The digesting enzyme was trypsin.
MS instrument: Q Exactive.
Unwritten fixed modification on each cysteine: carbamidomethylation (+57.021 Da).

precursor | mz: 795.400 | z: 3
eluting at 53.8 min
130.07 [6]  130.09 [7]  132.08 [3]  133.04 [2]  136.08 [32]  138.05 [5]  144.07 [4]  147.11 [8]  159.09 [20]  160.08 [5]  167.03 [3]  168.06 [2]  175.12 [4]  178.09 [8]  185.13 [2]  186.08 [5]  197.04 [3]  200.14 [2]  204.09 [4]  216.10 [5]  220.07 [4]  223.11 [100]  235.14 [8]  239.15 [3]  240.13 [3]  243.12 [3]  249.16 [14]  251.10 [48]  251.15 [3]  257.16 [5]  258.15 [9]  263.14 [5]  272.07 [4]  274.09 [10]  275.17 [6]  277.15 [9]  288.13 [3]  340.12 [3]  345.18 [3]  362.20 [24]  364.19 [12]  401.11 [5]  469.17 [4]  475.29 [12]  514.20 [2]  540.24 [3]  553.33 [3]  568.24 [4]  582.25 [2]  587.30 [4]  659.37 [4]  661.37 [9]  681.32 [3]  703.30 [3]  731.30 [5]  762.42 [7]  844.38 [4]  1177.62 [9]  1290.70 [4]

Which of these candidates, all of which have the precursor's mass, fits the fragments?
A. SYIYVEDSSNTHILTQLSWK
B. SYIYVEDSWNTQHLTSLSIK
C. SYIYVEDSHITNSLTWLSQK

C fits best.

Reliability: secure, 99%
Fragment ions: 147.11 -> y1; 275.17 -> y2; 362.20 -> y3; 475.29 -> y4; 661.37 -> y5; 762.42 -> y6; 1177.62 -> y10; 1290.70 -> y11; 251.10 -> b2; 364.19 -> b3; 130.09 -> y1-NH3; 257.16 -> y2-H2O; 258.15 -> y2-NH3; 345.18 -> y3-NH3; 223.11 -> a2; 216.10 -> internal TN; 235.14 -> internal YV-CO; 249.16 -> internal YI-CO; 251.15 -> internal HI; 263.14 -> internal YV; 277.15 -> internal YI; 288.13 -> internal TW; 340.12 -> internal DSH; 469.17 -> internal EDSH; 136.08 -> immonium Y; 159.09 -> immonium W